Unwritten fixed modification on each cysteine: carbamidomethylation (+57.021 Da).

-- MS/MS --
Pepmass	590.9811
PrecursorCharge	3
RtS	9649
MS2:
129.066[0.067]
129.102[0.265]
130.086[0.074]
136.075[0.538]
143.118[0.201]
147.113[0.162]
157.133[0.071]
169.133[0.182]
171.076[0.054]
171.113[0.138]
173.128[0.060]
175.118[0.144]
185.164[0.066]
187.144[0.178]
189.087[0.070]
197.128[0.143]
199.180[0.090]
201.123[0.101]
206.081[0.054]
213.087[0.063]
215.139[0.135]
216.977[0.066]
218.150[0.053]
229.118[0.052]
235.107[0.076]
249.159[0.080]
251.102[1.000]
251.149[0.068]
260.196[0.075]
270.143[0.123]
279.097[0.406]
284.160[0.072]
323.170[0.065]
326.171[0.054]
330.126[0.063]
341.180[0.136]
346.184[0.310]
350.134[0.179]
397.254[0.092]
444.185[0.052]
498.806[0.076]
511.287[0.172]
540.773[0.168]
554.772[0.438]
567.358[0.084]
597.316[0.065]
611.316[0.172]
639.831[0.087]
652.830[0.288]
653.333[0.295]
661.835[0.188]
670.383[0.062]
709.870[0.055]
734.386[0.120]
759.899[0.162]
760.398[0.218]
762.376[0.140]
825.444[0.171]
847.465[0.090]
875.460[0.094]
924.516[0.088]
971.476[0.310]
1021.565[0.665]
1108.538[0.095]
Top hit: DYAVSTIPVEEGLHLK
Match probability: 0.99
Mods: none; Formula: C80H127N19O26; Theoretical neutral mass: 1769.9200 Da; Mass error: +0.8 ppm; Matched intensity: 40%; Bond coverage: 9 of 15; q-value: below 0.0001; Protein match: N(G),N(G)-dimethylarginine dimethylaminohydrolase 1 (ddah1, Q6NUW4); Precursor neutral mass: 1769.921 Da; Order not shown by the fragments: D1-Y2, V4-I7, G12-L13
Interpreted peaks:
147.113 y1
260.196 y2
397.254 y3
567.358 y5
825.444 y7
924.516 y8
1021.565 y9
511.287 y9++
279.097 b2
350.134 b3
129.102 y1-H2O
130.086 y1-NH3
251.102 a2
326.171 int(PVE)
136.075 imm(Y)

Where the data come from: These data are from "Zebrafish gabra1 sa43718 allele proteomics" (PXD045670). Species: Danio rerio. Experimental condition: material: whole brain homogenate. Peptides were produced with trypsin as the protease. Instrument | Q Exactive.